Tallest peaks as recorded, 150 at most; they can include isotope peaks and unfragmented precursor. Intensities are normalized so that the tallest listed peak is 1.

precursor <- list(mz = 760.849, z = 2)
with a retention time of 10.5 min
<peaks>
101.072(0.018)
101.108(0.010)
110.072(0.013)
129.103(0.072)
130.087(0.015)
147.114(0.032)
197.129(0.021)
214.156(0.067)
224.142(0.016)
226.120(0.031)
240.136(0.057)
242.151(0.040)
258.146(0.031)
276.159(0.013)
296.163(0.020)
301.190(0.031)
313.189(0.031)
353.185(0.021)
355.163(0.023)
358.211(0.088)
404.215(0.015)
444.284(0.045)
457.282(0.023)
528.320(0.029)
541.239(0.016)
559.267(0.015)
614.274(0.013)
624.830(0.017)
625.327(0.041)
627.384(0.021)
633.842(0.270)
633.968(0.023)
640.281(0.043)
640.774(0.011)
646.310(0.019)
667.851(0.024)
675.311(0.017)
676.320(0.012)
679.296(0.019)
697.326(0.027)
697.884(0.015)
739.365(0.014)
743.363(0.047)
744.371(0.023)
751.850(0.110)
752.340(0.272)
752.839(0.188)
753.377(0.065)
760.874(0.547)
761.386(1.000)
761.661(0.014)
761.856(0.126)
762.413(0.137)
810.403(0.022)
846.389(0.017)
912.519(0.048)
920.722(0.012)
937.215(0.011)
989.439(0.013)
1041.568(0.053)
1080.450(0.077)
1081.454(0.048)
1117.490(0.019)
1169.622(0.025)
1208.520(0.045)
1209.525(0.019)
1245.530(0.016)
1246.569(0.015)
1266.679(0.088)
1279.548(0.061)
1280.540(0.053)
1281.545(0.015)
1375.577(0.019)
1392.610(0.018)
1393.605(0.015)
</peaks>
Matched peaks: a1 101.072, K immonium 101.108, y1-18 129.103, y1-17 130.087, y1 147.114, a2 214.156, b2-18 224.142, internal GAP 226.120, b2 242.151, y2-18 258.146, y2 276.159, b3-17 296.163, b3 313.189, b4-17 353.185, y3 404.215, y12(2+) 640.281, b7 675.311, b7 iso1 676.320, p-18(2+) 751.850, p-17(2+) 752.340, p-17(2+) iso1 752.839, y7 846.389, y9 1080.450, y9 iso1 1081.454, b11 1117.490, y11 1208.520, y11 iso1 1209.525, b12 1245.530, y12 1279.548, y12 iso1 1280.540, y12 iso2 1281.545, y13 1392.610, y13 iso1 1393.605
Call: QLAGAPDSPEEQEK + a sodium ion in place of a proton (+21.982 Da) (site open)
Conf.: high
Organism: Acididesulfobacillus acetoxydans; Measured neutral mass: 1519.683 Da

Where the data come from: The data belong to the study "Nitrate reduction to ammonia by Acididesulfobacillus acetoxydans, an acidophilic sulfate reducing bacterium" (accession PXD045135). The sample under study is from Acididesulfobacillus acetoxydans. Protein digestion was performed with trypsin. The peptide ions were fragmented by HCD; the mass spectrometer was Orbitrap Exploris 480.